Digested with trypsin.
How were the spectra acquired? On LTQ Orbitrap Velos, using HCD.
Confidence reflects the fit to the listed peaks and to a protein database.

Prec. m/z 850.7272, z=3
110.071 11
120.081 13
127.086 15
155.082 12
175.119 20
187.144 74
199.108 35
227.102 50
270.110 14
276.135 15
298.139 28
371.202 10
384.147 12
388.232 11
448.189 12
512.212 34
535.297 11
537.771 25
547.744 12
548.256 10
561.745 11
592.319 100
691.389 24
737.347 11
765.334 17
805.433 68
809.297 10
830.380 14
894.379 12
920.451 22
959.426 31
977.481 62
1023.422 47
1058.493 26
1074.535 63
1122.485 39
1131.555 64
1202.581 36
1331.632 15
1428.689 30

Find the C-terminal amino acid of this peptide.
Residue: arginine (R).

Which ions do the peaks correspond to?
imm(H): 110.071
imm(F): 120.081
int(GP-CO): 127.086
int(GP): 155.082
y1: 175.119
a2: 187.144
int(PE-CO): 199.108
int(PE): 227.102
int(PGD): 270.110
int(PEA): 298.139
y3-NH3: 371.202
y3: 388.232
b8 2+: 512.212
y4: 535.297
y10 2+: 537.771
b9 2+: 561.745
y5: 592.319
y6: 691.389
b6: 765.334
y7: 805.433
b7-CH4SO: 830.380
b7: 894.379
y8: 920.451
b8-CH4SO: 959.426
y9: 977.481
b8: 1023.422
b9-CH4SO: 1058.493
y10: 1074.535
b9: 1122.485
y11: 1131.555
y12: 1202.581
y13: 1331.632
y14: 1428.689

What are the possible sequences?
TIEM(+15.99)HHEEVPEAGPGDNVGFNVR, 99%

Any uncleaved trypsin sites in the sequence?
No missed sites.

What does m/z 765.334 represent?
At m/z 765.334: b6, corresponding to the first 6 residues (TIEMHH), charge 1+.

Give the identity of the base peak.
The signal at m/z 592.319 corresponds to y5, namely the last 5 residues (GFNVR), charge 1+.

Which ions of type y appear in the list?
y1, y3, y4, y5, y6, y7, y8, y9, y10, y11, y12, y13 and y14.